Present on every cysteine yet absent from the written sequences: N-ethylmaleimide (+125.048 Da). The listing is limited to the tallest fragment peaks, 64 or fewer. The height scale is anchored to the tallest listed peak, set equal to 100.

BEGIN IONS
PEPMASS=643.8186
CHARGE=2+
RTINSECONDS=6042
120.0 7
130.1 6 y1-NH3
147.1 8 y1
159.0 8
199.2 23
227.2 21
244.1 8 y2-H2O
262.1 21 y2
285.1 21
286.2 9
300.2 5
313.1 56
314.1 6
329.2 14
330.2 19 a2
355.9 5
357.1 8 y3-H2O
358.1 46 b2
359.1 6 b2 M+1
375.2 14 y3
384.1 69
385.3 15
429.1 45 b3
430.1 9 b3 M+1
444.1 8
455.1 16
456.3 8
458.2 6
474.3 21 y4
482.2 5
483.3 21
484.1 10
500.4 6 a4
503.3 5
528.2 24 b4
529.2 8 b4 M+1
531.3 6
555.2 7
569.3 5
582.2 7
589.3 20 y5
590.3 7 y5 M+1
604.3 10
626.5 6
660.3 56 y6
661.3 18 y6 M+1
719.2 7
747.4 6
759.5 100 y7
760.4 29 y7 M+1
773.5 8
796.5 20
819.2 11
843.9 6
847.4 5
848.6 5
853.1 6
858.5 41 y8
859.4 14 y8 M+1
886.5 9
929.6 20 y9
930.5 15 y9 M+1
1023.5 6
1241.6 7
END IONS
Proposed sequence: CEAVVADVLDK (confidence 0.99)
Chemical formula: C55H91N13O20S
Calculated monoisotopic mass: 1285.6224 Da
Error: +0.2 ppm
Backbone bonds with an ion: 9 of 10
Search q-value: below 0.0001
Organism: Homo sapiens
Observed mass: 1285.623 Da
Order not shown by the fragments: C1-E2

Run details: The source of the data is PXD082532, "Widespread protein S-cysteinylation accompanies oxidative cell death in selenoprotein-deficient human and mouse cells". Organisms in this study: Homo sapiens and Mus musculus. In situ TCA precipitation, lysis with NEM thiol blocking, acetone re-precipitation, in-gel trypsin digestion; C18 nanoLC 130-min gradient, Orbitrap Fusion Lumos with FAIMS (-40/-55/-70 V), DDA with HCD and ion-trap MS2. The sample: extract: in-gel tryptic digest. Peptides were generated by digestion with trypsin. Acquisition details: instrument Orbitrap Fusion Lumos, fragmentation HCD. Expect fragment mass errors of up to 0.5 m/z.